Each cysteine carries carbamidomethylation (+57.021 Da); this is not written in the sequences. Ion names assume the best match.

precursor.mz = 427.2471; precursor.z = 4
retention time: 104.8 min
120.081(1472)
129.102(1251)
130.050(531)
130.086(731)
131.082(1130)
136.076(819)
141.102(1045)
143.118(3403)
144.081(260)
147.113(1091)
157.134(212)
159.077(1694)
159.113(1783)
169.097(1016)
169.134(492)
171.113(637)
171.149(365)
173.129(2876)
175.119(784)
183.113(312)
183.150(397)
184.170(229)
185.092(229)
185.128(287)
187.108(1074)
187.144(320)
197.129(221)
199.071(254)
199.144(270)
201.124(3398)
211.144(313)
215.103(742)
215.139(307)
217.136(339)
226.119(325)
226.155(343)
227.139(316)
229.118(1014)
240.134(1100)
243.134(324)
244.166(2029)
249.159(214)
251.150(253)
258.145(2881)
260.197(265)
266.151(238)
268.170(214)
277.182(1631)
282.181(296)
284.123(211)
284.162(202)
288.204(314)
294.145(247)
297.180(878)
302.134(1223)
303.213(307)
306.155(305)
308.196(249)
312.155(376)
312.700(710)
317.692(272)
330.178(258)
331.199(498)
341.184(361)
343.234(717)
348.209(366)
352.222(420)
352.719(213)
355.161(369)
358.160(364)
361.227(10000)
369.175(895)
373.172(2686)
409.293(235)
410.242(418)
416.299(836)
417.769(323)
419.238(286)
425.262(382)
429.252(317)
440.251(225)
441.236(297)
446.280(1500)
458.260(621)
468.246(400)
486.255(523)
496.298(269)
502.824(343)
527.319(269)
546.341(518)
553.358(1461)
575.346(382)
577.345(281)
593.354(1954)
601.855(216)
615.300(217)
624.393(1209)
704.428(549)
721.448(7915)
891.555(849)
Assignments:
* 147.11 = y1 +K
* 303.21 = y2 +R
* 416.30 = y3 +L
* 553.36 = y4 +H
* 277.18 = y4++
* 624.39 = y5 +A
* 312.70 = y5++
* 721.45 = y6 +P
* 361.23 = y6++
* 417.77 = y7++ +I
* 891.56 = y8 +G
* 446.28 = y8++
* 502.82 = y9++ +L
* 546.34 = y10++ +S
* 159.08 = b2 +AS
* 258.15 = b3 +V
* 373.17 = b4 +D
* 486.26 = b5 +I
* 615.30 = b6 +E
* 129.10 = y1-H2O
* 130.09 = y1-NH3
* 704.43 = y6-NH3
* 601.86 = y11-H2O++
* 240.13 = b3-H2O
* 355.16 = b4-H2O
* 468.25 = b5-H2O
* 131.08 = a2
* 458.26 = a5
* 141.10 = internal PA-CO
* 143.12 = internal LG-CO
* 159.11 = internal SV-CO
* 169.10 = internal PA
* 171.11 = internal LG
* 173.13 = internal SL-CO
* 183.11 = internal SL-H2O
* 183.15 = internal IP-CO
* 187.11 = internal SV
* 201.12 = internal SL
* 211.14 = internal IP
* 215.10 = internal VD
* 215.14 = internal IE-CO
* 229.12 = internal DI
* 243.13 = internal IE
* 251.15 = internal HL
* 282.18 = internal IPA
* 284.12 = internal SVD-H2O
* 302.13 = internal SVD
* 306.16 = internal PAH
* 358.16 = internal DIE
* 419.24 = internal IPAH
* 575.35 = internal PAHLR
Potential peptides:
- ASVDIESLGIPAHLRK (0.99)
Chemical formula: C75H128N22O23
Calculated monoisotopic mass: 1704.9523 Da
Mass error: +4.1 ppm
Precursor neutral mass: 1704.959 Da
Stretches of unproven order: A1-S2

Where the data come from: The study covers Caenorhabditis elegans and Homo sapiens. The digest was prepared with trypsin. Fragmentation by HCD; spectra measured on Q Exactive HF.